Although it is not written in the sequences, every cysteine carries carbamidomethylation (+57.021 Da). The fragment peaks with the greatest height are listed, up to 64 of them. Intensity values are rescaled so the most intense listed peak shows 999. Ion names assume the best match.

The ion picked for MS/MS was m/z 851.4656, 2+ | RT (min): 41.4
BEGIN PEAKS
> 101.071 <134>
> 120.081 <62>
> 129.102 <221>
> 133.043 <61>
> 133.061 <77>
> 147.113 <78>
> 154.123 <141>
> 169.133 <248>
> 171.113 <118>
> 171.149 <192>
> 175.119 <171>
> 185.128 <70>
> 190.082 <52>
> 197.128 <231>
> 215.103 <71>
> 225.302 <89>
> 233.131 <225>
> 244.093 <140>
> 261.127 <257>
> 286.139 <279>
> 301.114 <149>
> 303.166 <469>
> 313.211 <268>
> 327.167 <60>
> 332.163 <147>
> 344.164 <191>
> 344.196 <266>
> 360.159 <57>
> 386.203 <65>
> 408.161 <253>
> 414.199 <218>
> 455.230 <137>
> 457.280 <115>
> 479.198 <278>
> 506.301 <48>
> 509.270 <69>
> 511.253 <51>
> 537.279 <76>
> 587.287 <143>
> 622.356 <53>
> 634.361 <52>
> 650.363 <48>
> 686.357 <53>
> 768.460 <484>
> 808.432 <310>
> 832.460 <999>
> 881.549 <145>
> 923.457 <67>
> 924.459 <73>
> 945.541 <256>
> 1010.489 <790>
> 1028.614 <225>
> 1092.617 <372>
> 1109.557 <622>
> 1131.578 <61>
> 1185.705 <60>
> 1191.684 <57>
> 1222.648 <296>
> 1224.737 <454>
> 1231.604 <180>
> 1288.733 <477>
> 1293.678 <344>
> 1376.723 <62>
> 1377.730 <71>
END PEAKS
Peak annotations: [(832.460, "y(7)"), (768.460, "y(7)-CH4SO"), (1288.733, "y(11)"), (1224.737, "y(11)-CH4SO"), (1092.617, "y(9)"), (286.139, "b(3)"), (344.196, "PVF internal"), (945.541, "y(8)"), (1028.614, "y(9)-CH4SO"), (129.102, "y(1)-H2O"), (414.199, "b(4)"), (301.114, "GDQ internal"), (881.549, "y(8)-CH4SO"), (587.287, "PTQM[Oxidation]L internal"), (101.071, "immonium Q"), (171.113, "b(2)"), (457.280, "PVFL internal"), (147.113, "y(1)"), (386.203, "a(4)"), (120.081, "immonium F"), (327.167, "PTQ internal"), (1191.684, "y(10)"), (686.357, "PTQM[Oxidation]LV internal"), (634.361, "y(5)"), (511.253, "b(5)"), (506.301, "y(4)")]
Possible sequences:
1. LGDQPVFLPTQM[Oxidation]LVK [99%]
Formula: C78H128N18O22S
Calculated monoisotopic mass: 1700.9171 Da
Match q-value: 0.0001
Taxon: Mus musculus
Residues the ladder does not order: L1-G2, P9-T10, M12-V14

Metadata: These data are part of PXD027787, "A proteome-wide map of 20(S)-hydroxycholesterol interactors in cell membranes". Taxonomy: Mus musculus. Recorded for this sample: strain: NIH3T3; material: cell lysate; extract: biotinylated 20(S)-hydroxycholesterol probe pulldown. The sample was digested using trypsin. Method used for fragmentation: HCD.